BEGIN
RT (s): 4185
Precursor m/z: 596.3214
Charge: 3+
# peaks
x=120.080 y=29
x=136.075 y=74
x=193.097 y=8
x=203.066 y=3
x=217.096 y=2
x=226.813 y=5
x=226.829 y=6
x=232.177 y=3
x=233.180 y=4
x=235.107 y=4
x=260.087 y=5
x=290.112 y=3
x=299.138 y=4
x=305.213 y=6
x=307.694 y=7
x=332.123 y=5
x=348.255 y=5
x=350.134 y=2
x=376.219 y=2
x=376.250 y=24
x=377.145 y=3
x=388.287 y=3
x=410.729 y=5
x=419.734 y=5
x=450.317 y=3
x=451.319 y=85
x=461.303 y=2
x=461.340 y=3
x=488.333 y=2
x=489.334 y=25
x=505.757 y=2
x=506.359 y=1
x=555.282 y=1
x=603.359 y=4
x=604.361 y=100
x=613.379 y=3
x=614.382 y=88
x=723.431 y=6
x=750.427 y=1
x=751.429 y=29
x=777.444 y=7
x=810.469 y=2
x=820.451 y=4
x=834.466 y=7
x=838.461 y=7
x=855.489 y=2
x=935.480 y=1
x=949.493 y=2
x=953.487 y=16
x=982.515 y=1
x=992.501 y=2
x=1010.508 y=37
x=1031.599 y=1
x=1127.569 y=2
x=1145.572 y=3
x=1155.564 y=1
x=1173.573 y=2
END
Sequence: [TMTpro]-AIDFSDGYYK[TMTpro] (prob. 0.99)
Calculated monoisotopic mass: 1785.9434 Da
Precursor error: -0.6 ppm
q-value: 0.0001
Measured neutral mass: 1785.942 Da
Order taken from the database: none
What each peak is: 451.319 -> y1, 614.382 -> y2, 307.694 -> y2++, 777.444 -> y3, 834.466 -> y4, 949.493 -> y5, 376.250 -> b1, 489.334 -> b2, 604.361 -> b3, 751.429 -> b4, 838.461 -> b5, 953.487 -> b6, 1010.508 -> b7, 1173.573 -> b8, 820.451 -> b5-H2O, 935.480 -> b6-H2O, 992.501 -> b7-H2O, 1155.564 -> b8-H2O, 348.255 -> a1, 461.340 -> a2, 723.431 -> a4, 810.469 -> a5, 982.515 -> a7, 1145.572 -> a8, 203.066 -> internal SD, 217.096 -> internal FS-H2O, 235.107 -> internal FS, 260.087 -> internal SDG, 332.123 -> internal DFS-H2O, 350.134 -> internal DFS, 120.080 -> immonium F, 136.075 -> immonium Y, 305.213 -> whole tag

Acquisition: The protein sample was treated with trypsin for digestion. Instrument = Orbitrap Fusion Lumos.